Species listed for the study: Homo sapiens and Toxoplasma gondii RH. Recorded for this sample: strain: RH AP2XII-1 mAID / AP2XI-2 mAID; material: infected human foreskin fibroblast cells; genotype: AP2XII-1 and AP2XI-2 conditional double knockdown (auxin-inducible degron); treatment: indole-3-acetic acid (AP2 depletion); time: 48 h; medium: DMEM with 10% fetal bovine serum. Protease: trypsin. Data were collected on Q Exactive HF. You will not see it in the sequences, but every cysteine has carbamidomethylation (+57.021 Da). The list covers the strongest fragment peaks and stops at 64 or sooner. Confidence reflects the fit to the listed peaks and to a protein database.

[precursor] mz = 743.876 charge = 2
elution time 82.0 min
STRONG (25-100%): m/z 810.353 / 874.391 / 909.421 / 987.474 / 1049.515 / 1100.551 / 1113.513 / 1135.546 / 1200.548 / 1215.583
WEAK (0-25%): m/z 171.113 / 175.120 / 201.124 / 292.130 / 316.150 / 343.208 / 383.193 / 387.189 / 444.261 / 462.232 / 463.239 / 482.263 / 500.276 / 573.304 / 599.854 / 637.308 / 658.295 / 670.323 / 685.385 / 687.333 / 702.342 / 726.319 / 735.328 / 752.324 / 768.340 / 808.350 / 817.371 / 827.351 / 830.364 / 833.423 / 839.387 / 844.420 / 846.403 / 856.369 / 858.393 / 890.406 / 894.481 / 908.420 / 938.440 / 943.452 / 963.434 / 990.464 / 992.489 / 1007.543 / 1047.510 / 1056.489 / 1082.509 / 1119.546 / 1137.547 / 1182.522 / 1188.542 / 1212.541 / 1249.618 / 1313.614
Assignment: ATVDLLGDEETPAR
P(correct): 0.99
PTMs: none; Elemental formula: C62H103N17O25; Calculated mass: 1485.7311 Da; Bonds covered: 10 of 13; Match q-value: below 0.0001; Taxon: Toxoplasma gondii; Precursor neutral mass: 1485.737 Da; Residues whose order the peaks leave open: A1-V3, P12-A13
Explained peaks: y1 (175.120); y3 (343.208); y4 (444.261); y5 (573.304); y6 (702.342); y7 (817.371); y8 (874.391); y9 (987.474); y10 (1100.551); y11 (1215.583); b4 (387.189); b5 (500.276); y8-H2O (856.369); b5-H2O (482.263); int. TVD (316.150)